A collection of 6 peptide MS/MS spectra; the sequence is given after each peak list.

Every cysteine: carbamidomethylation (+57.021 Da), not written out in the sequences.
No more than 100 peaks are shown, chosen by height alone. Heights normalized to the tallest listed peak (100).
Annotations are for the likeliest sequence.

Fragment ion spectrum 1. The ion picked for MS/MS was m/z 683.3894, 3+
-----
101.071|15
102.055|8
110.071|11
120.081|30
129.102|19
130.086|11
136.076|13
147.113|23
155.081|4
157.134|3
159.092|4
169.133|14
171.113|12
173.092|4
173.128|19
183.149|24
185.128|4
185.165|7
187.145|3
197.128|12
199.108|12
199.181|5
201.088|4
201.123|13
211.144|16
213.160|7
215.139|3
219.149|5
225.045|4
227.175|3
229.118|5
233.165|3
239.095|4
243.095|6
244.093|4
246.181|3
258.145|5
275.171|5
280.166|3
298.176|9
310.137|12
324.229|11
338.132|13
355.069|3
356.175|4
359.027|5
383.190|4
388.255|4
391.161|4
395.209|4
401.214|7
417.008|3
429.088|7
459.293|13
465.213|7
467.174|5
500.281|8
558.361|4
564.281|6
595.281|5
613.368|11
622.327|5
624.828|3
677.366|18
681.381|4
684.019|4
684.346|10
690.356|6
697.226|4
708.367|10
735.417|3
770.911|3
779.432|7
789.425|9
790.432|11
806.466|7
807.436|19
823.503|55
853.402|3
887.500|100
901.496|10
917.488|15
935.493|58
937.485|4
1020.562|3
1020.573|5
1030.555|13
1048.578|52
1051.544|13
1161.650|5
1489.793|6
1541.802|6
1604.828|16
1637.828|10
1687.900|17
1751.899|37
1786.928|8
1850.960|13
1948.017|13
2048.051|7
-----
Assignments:
147.113,y1 +K
465.213,y4 +NGM(+15.99)
564.281,y5 +V
677.366,y6 +L
887.500,y8 +PI
201.088,b2 +EA
595.281,b6
708.367,b7 +L
807.436,b8 +V
935.493,b9 +Q
1048.578,b10 +L
129.102,y1-H2O
130.086,y1-NH3
401.214,y4-CH4SO
500.281,y5-CH4SO
613.368,y6-CH4SO
823.503,y8-CH4SO
383.190,b4-H2O
690.356,b7-H2O
789.425,b8-H2O
917.488,b9-H2O
102.055,a1
173.092,a2
258.145,int(LSG)
324.229,int(LIP)
101.071,imm. Q
110.071,imm. H
Top hit: EALSGHLVQLIPILVNGM(+15.99)K - high

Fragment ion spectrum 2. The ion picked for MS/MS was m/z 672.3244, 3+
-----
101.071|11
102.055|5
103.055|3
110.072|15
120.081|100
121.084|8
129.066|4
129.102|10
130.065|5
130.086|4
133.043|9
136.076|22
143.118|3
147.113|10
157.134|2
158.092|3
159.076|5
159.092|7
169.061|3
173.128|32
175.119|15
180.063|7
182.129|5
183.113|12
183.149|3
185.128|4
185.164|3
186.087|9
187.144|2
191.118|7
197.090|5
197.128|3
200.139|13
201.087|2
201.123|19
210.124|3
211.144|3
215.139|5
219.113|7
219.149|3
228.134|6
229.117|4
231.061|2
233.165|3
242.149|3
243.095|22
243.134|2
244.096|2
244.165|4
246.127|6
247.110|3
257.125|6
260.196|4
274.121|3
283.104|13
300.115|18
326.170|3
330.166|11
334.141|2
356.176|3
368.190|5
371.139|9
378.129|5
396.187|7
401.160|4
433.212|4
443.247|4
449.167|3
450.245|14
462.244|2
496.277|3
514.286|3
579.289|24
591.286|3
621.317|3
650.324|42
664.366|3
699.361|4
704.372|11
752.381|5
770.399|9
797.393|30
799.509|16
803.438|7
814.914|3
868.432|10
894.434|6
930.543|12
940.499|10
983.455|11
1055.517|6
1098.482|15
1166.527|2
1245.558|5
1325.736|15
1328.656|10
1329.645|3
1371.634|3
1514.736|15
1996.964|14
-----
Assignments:
175.119,y1 +R
450.245,y3 +FQ
579.289,y4 +E
650.324,y5 +A
797.393,y6 +F
868.432,y7 +A
983.455,y8 +D
1098.482,y9 +D
1245.558,y10 +F
201.123,b2 +TV
330.166,b3 +E
443.247,b4 +L
514.286,b5 +A
699.361,b7 +GQ
770.399,b8 +A
158.092,y1-NH3
183.113,b2-H2O
496.277,b5-H2O
173.128,a2
129.066,int(AG)
157.134,int(LA-CO)
185.128,int(LA)
186.087,int(GQ)
191.118,int(AF-CO)
201.087,int(AE)
215.139,int(EL-CO)
219.113,int(AF)
229.117,int(VE)
231.061,int(DD)
242.149,int(LAG)
243.134,int(EL)
257.125,int(AGQ)
334.141,int(AFD)
378.129,int(FDD)
449.167,int(AFDD)
101.071,imm. Q
102.055,imm. E
120.081,imm. F
121.084,imm. F 13C
Top hit: TVELAGQAFDDAFAEFQR - high

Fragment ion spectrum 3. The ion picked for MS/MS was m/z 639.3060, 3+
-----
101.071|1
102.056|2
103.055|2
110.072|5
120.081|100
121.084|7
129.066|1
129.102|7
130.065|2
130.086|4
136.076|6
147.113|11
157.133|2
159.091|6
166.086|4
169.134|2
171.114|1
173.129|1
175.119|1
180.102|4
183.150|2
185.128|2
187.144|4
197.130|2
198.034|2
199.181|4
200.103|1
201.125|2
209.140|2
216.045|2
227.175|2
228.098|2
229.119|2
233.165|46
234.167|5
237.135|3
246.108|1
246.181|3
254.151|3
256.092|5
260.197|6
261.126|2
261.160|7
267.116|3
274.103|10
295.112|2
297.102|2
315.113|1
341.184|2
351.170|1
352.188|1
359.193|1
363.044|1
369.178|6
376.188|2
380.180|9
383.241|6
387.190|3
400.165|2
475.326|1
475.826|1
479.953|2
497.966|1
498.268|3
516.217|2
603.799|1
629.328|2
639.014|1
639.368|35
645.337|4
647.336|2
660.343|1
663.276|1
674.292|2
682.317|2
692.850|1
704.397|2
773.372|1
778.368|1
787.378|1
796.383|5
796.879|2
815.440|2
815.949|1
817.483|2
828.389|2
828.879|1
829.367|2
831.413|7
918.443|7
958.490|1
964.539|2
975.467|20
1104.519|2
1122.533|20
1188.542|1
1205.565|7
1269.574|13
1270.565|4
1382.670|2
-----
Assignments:
147.113,y1 +K
246.181,y2 +V
383.241,y3 +H
498.268,y4 +D
645.337,y5 +F
831.413,y6 +W
918.443,y7 +S
975.467,y8 +G
1122.533,y9 +F
1269.574,y10 +M(+15.99)
1382.670,y11 +I
828.389,y14 2+ +DGT
261.160,b2 +FL
376.188,b3 +D
647.336,b6 +GTI
129.102,y1-H2O
130.086,y1-NH3
1104.519,y9-H2O
796.383,y14-CH4SO 2+
629.328,b6-H2O
233.165,a2
201.125,int(LD-CO)
209.140,int(HV-CO)
229.119,int(LD)
237.135,int(HV)
256.092,int(DGT-H2O)
261.126,int(IM(+15.99))
267.116,int(M(+15.99)F-CO)
274.103,int(DGT)
295.112,int(M(+15.99)F)
387.190,int(LDGT)
110.072,imm. H
120.081,imm. F
159.091,imm. W
121.084,imm. F 13C
234.167,a2 13C
796.879,y14-CH4SO 2+ 13C
Top hit: FLDGTIM(+15.99)FGSWFDHVK - high

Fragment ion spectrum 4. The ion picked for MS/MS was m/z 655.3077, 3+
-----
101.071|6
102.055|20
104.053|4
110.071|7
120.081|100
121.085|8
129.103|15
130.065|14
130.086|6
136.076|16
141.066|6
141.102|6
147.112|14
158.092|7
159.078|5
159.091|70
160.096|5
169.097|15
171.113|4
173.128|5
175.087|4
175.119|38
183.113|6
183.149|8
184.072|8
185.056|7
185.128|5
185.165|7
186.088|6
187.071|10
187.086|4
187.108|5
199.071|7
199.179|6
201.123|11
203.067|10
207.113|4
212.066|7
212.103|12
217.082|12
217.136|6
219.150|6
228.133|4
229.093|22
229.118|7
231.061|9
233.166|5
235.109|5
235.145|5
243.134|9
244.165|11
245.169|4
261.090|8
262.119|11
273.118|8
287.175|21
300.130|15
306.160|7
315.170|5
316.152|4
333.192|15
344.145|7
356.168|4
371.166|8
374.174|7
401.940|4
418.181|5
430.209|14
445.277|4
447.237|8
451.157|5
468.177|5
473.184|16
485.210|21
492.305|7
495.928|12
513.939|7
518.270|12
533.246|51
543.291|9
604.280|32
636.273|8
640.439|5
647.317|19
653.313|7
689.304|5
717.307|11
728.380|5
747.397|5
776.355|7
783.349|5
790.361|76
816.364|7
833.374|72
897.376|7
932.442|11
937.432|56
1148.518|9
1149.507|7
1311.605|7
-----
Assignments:
147.112,y1 +K
333.192,y2 +W
447.237,y3 +N
518.270,y4 +A
647.317,y5 +E
776.355,y6 +E
833.374,y7 +G
932.442,y8 +V
1148.518,y10 +SE
231.061,b2 +DD
344.145,b3 +I
473.184,b4 +E
717.307,b6 +MI
816.364,b7 +V
129.103,y1-H2O
130.086,y1-NH3
430.209,y3-NH3
203.067,a2
316.152,a3
374.174,int(IEM)
102.055,imm. E
104.053,imm. M
159.091,imm. W
160.096,imm. W 13C
Top hit: DDIEMIVSEVGEEANWK - fairly high

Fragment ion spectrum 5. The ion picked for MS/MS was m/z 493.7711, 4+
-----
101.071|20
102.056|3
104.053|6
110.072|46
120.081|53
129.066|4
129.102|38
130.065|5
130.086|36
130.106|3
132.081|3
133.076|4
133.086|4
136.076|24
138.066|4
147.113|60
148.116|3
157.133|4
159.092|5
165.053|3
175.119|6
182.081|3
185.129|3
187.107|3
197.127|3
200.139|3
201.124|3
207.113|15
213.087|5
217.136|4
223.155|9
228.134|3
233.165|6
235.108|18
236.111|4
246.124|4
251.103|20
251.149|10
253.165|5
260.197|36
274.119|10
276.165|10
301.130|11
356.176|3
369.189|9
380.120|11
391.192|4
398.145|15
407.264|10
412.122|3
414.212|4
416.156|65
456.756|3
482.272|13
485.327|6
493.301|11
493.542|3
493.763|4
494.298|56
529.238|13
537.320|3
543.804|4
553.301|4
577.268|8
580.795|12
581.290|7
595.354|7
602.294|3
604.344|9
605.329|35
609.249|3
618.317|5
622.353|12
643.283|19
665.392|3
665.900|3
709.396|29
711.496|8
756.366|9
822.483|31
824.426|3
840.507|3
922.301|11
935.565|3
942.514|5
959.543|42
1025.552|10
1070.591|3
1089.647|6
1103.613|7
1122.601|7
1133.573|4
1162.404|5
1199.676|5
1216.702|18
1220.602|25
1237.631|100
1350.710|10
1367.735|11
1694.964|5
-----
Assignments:
147.113,y1 +K
260.197,y2 +L
407.264,y3 +F
622.353,y5 +QS
1103.613,y9
1216.702,y10 +L
665.392,y11 2+ +L
416.156,b3 +DYH
529.238,b4 +I
643.283,b5 +N
756.366,b6 +L
1025.552,b8 +LR
1122.601,b9 +P
1237.631,b10 +D
1350.710,b11 +I
129.102,y1-H2O
130.086,y1-NH3
604.344,y5-H2O
605.329,y5-NH3
543.804,y9-NH3 2+
1199.676,y10-NH3
398.145,b3-H2O
1220.602,b10-NH3
251.103,a2
200.139,int(IN-CO)
207.113,int(SF-CO)
213.087,int(PD)
223.155,int(HI-CO)
228.134,int(IN)
235.108,int(SF)
251.149,int(HI)
301.130,int(YH)
369.189,int(RPD)
414.212,int(YHI)
482.272,int(LRPD)
101.071,imm. Q
110.072,imm. H
120.081,imm. F
136.076,imm. Y
130.106,y1-H2O 13C
148.116,y1 13C
236.111,int(SF) 13C
Top hit: DYHINLLRPDIQSFLK - high

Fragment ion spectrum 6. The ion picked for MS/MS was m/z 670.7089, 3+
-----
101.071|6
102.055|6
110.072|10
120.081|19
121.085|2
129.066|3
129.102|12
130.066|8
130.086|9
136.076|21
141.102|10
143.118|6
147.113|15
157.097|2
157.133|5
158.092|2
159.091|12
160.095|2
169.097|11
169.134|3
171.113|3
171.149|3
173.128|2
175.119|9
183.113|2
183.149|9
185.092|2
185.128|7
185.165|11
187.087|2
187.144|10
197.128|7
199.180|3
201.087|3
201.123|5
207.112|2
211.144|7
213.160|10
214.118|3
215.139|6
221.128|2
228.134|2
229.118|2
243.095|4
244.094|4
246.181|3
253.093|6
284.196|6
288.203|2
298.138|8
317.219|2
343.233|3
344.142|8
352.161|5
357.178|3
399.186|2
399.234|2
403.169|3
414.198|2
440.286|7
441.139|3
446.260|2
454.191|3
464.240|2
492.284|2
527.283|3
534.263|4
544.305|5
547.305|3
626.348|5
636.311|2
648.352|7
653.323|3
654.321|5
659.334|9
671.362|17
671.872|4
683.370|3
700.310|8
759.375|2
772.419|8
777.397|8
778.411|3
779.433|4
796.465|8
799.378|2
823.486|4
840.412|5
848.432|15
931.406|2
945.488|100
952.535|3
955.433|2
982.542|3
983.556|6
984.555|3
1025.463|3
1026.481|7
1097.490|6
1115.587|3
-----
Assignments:
147.113,y1 +K
246.181,y2 +V
317.219,y3 +A
446.260,y4 +E
547.305,y5 +T
648.352,y6 +T
777.397,y7 +E
848.432,y8 +A
945.488,y9 +P
1115.587,y11 +GL
213.160,b2 +VL
284.196,b3 +A
626.348,b6 +VNE
796.465,b8 +LG
952.535,b10 +VG
129.102,y1-H2O
130.086,y1-NH3
759.375,y7-H2O
464.240,y9-H2O 2+
779.433,b8-NH3
185.165,a2
214.118,int(GVG)
298.138,int(PAE)
357.178,int(NEL)
399.186,int(PAET)
414.198,int(AVNE)
102.055,imm. E
Top hit: VLAVNELGVGLPAETTEAVK - high

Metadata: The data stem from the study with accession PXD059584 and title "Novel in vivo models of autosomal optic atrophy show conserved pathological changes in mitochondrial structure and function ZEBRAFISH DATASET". Species sampled: Danio rerio. Recorded for this sample: material: larval heads. Digestion enzyme: trypsin. Mass spectrometer used: Q Exactive. Multiply charged fragments may be listed at their singly charged m/z, since the data were charge-deconvoluted.